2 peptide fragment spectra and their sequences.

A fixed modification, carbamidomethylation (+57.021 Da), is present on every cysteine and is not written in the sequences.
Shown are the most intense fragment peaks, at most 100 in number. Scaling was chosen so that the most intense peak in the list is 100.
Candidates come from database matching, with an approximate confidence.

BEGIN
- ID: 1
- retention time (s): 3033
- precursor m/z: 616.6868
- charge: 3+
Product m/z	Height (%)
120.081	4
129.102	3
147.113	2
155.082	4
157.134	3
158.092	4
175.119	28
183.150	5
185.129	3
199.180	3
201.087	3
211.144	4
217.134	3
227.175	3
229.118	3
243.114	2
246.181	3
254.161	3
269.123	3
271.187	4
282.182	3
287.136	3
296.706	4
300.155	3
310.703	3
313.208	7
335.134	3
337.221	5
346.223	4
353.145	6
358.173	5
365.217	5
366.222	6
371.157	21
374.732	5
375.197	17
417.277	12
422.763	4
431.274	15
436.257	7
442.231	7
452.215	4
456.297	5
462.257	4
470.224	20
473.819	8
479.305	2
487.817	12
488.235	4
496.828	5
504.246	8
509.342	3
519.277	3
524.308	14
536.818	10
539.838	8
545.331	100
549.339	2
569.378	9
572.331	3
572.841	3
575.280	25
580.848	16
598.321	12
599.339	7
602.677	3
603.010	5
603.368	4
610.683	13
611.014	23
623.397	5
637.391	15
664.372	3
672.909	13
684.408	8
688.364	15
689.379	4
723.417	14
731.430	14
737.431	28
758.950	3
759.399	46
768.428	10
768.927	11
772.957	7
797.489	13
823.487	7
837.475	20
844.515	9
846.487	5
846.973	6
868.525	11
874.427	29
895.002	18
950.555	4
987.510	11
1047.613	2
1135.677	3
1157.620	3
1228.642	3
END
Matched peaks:
ion	m/z
y1	175.119
y3	375.197
y4	504.246
y5	575.280
y6	688.364
y7	759.399
y8	874.427
y9	987.510
y11	1157.620
y12	1228.642
y15(2+)	768.428
b2	313.208
b4(2+)	254.161
b5(2+)	310.703
b6(2+)	346.223
b7(2+)	374.732
b8(2+)	431.274
b9(2+)	487.817
b10(2+)	545.331
b11(2+)	580.848
b12(2+)	637.391
b13(2+)	672.909
b14(2+)	737.431
b15(2+)	772.957
b16(2+)	837.475
y1-NH3	158.092
y2-NH3	287.136
y3-NH3	358.173
b5-NH3	603.368
b7-NH3	731.430
b7-NH3(2+)	366.222
b8-NH3	844.515
b8-NH3(2+)	422.763
b9-NH3(2+)	479.305
b10-NH3(2+)	536.818
b11-NH3(2+)	572.331
parent-H2O(3+)	610.683
parent-NH3(3+)	611.014
internal LA-CO	157.134
internal PL-CO	183.150
internal LA	185.129
internal LL-CO	199.180
internal AE	201.087
internal PL	211.144
internal LL	227.175
internal LD	229.118
internal PLA	282.182
internal LDA	300.155
internal PPLAG	436.257
internal PPLAGL	549.339
y15(2+) iso1	768.927
Plausible peptides:
- RRPPLAGLLDALAEAER (confidence 0.99)
Elemental formula: C80H138N26O24 | Order taken from the database: none

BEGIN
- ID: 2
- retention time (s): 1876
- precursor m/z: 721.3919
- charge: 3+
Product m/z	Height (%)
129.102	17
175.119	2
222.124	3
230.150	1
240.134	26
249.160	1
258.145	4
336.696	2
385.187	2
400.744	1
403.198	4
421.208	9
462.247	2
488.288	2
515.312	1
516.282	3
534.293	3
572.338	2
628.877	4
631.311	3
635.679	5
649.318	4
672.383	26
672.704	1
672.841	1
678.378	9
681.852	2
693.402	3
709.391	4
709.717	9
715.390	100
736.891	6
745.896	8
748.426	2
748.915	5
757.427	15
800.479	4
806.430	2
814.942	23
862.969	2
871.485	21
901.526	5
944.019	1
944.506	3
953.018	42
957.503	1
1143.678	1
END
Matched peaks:
ion	m/z
y1	175.119
y3	462.247
y5	672.383
y5(2+)	336.696
y6	800.479
y6(2+)	400.744
y7	901.526
y8(2+)	515.312
y9(2+)	572.338
y10(2+)	628.877
y11(2+)	693.402
y12(2+)	757.427
y13(2+)	814.942
y14(2+)	871.485
y15(2+)	953.018
y15(3+)	635.679
y16(3+)	678.378
b2	258.145
b3	421.208
b4	534.293
b5	649.318
b11(2+)	681.852
b12(2+)	745.896
y12-H2O(2+)	748.426
y12-NH3(2+)	748.915
y13-NH3(2+)	806.430
y14-NH3(2+)	862.969
y15-NH3(2+)	944.506
b2-H2O	240.134
b3-H2O	403.198
b4-H2O	516.282
b5-H2O	631.311
b11-H2O(2+)	672.841
b12-H2O(2+)	736.891
a2	230.150
parent-H2O(3+)	715.390
Plausible peptides:
- EKYIDQELNKTKPIWTR (confidence 0.99)
Elemental formula: C98H156N26O29 | Order taken from the database: P13-I14, W15-T16

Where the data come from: Sample details: run type: standard. Fragmentation type: HCD. No biological sample was used; the peptides were synthesised.